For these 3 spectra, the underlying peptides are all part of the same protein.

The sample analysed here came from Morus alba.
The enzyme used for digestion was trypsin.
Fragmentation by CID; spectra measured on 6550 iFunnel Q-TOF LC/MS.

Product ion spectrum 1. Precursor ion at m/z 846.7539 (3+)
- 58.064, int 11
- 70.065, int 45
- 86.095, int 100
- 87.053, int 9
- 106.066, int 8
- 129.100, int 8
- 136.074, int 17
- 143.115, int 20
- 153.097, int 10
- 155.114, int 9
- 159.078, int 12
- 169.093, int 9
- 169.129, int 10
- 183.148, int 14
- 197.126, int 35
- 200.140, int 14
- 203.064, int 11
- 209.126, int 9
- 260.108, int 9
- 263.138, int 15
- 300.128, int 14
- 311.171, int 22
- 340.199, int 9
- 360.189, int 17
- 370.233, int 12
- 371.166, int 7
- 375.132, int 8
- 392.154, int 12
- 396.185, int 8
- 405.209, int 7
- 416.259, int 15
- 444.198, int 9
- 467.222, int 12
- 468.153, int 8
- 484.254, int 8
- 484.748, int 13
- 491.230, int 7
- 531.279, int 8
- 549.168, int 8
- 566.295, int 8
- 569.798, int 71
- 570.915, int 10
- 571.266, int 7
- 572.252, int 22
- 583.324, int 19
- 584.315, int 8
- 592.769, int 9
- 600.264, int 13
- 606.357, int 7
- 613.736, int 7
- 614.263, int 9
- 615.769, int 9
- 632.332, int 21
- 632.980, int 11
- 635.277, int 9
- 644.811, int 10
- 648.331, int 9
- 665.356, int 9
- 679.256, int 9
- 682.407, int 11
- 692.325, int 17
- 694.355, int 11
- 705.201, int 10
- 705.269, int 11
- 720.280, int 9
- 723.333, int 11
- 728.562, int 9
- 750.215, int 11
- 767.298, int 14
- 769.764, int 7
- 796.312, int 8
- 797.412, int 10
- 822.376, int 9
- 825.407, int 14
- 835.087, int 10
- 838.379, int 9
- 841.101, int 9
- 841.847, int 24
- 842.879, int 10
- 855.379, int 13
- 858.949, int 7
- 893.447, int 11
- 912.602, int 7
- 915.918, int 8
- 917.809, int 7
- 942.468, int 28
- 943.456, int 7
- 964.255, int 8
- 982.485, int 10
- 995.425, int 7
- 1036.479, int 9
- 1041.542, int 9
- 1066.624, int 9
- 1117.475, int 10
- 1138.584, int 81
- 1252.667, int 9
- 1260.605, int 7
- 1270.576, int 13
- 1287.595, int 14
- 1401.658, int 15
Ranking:
#1 NLNAAVVDC(cam)C(cam)IGIPVYFTDLQR (near certain)
Interpreted peaks:
86.095	imm. L/I
1138.584	y9
569.798	y9++
70.065	imm. P
942.468	y7
632.332	y5
583.324	b6
136.074	imm. Y
360.189	PVY internal
416.259	y3
1287.595	b12
200.140	a2
1270.576	b12-NH3
467.222	b5-NH3
723.333	PVYFTD internal
1117.475	b10
797.412	b8
665.356	b7-NH3
1041.542	y8
375.132	VDC(cam) internal
531.279	y4
484.254	b5
566.295	b6-NH3
396.185	b4-NH3

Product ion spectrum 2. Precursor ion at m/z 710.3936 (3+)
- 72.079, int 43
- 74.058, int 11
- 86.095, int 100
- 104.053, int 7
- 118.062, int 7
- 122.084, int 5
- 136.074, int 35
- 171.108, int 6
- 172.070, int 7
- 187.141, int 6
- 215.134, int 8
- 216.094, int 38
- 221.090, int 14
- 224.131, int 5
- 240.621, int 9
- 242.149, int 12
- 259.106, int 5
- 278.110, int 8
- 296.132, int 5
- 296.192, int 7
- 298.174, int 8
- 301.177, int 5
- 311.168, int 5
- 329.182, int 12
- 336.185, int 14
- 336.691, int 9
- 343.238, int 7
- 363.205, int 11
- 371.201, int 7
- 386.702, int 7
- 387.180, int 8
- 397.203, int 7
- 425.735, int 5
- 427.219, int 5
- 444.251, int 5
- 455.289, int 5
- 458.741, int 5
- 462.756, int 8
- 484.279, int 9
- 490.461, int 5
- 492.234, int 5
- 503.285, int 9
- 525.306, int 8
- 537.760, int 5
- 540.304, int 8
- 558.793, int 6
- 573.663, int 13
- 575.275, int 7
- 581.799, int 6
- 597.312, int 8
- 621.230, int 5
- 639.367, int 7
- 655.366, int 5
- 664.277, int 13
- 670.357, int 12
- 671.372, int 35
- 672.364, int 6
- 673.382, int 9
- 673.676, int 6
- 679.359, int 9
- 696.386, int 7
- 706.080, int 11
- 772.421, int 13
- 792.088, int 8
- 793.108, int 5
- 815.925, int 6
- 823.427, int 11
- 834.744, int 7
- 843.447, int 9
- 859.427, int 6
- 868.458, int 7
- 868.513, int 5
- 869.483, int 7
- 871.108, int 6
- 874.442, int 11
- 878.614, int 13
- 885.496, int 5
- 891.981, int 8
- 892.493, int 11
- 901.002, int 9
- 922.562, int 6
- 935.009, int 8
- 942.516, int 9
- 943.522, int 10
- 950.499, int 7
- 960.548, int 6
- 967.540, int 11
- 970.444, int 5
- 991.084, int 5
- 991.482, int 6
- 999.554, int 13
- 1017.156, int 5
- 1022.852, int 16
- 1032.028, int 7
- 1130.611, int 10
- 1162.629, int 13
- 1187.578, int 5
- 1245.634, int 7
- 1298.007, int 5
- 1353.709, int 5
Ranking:
#1 TNIPVTELVYGGLTPADLQK (near certain)
Interpreted peaks:
86.095	imm. L/I
72.079	imm. V
216.094	b2
136.074	imm. Y
671.372	y6
336.185	y6++
772.421	y7
999.554	y10
1162.629	y11
329.182	b3
242.149	LQ internal
892.493	y17-NH3++
967.540	b9
943.522	y9 isotope
1130.611	b10
942.516	y9
843.447	y16-H2O++
503.285	y4
901.002	y17++
679.359	y13-NH3++
298.174	PVT internal
525.306	b5
462.756	y9-H2O++
540.304	PVTEL internal
891.981	y17-H2O++
581.799	y11++
427.219	PVTE internal
885.496	y8
311.168	b3-H2O

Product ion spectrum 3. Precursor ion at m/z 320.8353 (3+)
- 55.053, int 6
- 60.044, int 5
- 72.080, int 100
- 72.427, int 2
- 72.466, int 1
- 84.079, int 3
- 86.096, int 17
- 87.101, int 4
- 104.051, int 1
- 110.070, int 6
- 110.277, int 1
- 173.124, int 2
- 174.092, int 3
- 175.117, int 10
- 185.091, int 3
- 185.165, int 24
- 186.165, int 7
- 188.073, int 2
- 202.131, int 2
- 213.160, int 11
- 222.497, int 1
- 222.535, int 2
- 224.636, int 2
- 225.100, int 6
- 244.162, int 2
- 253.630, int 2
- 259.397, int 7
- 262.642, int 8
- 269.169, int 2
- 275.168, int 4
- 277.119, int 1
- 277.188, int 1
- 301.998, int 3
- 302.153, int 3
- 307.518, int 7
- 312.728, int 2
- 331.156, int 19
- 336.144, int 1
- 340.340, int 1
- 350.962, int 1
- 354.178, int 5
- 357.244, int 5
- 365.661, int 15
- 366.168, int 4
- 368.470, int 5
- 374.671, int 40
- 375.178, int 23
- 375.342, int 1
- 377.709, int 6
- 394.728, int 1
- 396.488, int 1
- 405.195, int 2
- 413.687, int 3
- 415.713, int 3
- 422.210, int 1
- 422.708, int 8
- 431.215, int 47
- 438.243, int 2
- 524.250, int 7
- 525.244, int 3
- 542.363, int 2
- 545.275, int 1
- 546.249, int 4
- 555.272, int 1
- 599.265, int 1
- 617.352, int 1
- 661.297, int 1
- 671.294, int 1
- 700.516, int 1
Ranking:
#1 VLSHSFDR (near certain)
Interpreted peaks:
72.080	imm. V
431.215	y7++
374.671	y6++
185.165	a2
331.156	y5++
86.096	imm. L/I
365.661	y6-H2O++
213.160	b2
175.117	y1
262.642	b5++
422.708	y7-NH3++
524.250	y4
110.070	imm. H
225.100	SH internal
60.044	imm. S
661.297	y5
422.210	y7-H2O++

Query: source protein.
Heat shock 70 kDa protein 15 (L484_026175, W9R6E1, Morus notabilis).

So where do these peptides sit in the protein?
NLNAAVVDCCIGIPVYFTDLQR (132-153), VLSHSFDR (220-227), TNIPVTELVYGGLTPADLQK (583-602).

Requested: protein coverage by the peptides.
Of 860 residues, they cover 50 (6%).